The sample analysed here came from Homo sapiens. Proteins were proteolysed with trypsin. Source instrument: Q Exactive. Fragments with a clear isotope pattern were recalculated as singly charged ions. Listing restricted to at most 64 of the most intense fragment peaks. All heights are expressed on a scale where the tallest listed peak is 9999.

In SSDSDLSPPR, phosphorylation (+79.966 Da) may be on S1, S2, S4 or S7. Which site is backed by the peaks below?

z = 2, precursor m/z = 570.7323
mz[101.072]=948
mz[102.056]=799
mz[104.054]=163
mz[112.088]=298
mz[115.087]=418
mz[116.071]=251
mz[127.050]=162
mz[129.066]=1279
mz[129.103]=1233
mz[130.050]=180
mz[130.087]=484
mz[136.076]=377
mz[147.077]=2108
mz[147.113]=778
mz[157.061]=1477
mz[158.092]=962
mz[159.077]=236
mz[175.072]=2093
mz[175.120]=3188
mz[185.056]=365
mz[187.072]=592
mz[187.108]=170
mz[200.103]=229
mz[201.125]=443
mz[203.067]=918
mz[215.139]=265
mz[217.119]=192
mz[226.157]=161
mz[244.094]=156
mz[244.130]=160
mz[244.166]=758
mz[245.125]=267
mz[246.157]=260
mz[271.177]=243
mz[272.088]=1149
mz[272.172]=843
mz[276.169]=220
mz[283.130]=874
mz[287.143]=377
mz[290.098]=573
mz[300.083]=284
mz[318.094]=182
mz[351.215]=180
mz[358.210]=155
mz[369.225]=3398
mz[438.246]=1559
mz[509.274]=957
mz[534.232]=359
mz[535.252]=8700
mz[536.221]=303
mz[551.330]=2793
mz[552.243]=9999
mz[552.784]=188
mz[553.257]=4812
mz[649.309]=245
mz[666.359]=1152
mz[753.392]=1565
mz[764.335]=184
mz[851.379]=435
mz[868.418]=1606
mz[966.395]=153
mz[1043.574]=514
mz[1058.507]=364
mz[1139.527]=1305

Assigned site S7: SSDSDLS(ph)PPR. Compatible with y4 at 536.221, y5 at 649.309 and y6 at 764.335: S7. Not compatible: S4. Putting the modification on S7 matches b2 at 175.072, b3 at 290.098 and y4 at 536.221; putting it on S2 does not. b2 at 175.072, b3 at 290.098 and y4 at 536.221 can be matched with the modification on S7, but not with it on S1.

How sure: 0.99
Identified fragments: 175.120: y1, 272.172: y2, 369.225: y3, 536.221: y4, 649.309: y5, 764.335: y6, 966.395: y8, 175.072: b2, 290.098: b3, 158.092: y1-17, 351.215: y3-18, 438.246: y4-98, 551.330: y5-98, 276.169: y5-98^2, 666.359: y6-98, 753.392: y7-98, 868.418: y8-98, 157.061: b2-18, 272.088: b3-18, 147.077: a2, 300.083: int(DSD-18), 318.094: int(DSD), 112.088: imm. R-17